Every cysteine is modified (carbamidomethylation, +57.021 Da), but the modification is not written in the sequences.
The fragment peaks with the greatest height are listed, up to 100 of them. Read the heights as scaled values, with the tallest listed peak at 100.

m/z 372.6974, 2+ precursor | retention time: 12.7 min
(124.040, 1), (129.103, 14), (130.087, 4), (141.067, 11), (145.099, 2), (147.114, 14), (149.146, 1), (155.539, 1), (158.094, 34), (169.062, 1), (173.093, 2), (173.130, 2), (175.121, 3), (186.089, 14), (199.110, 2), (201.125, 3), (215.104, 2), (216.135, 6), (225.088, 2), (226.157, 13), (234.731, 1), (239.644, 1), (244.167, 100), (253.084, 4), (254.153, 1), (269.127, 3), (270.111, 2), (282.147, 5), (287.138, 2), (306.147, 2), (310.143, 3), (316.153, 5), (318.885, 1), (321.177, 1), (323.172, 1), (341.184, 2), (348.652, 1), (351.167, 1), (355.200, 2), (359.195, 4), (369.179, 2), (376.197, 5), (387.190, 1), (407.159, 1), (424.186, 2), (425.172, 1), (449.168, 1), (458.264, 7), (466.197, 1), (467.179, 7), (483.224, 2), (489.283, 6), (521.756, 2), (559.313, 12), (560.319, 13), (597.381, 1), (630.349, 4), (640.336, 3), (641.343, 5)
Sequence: NATVDPK
Conf.: 0.99
Competing matches: none
Molecular formula: C31H53N9O12
Theoretical neutral mass: 743.3814 Da
Intensity explained: 71%
Bonds covered: 6 of 6
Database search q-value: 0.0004
Taxon: Trichoplusia ni
Precursor neutral mass: 743.380 Da
Residues the ladder does not order: none
Peak identities:
y1-18 129.103
y1-17 130.087
internal AT-28 145.099
y1 147.114
a2 158.094
b2-17 169.062
internal AT 173.093
internal TV-28 173.130
b2 186.089
internal TV 201.125
internal VD 215.104
y2-18 226.157
y2 244.167
b3-18 269.127
b3-17 270.111
b3 287.138
internal TVD 316.153
y3-18 341.184
y3 359.195
b4-17 369.179
internal ATVD 387.190
y4 458.264
b5-18 483.224
y5 559.313
y6 630.349

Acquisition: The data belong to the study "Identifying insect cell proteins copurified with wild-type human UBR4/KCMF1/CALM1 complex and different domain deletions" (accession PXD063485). The sample is from Trichoplusia ni. enzyme=trypsin. Note that the data were acquired on Orbitrap Exploris 480 with HCD fragmentation.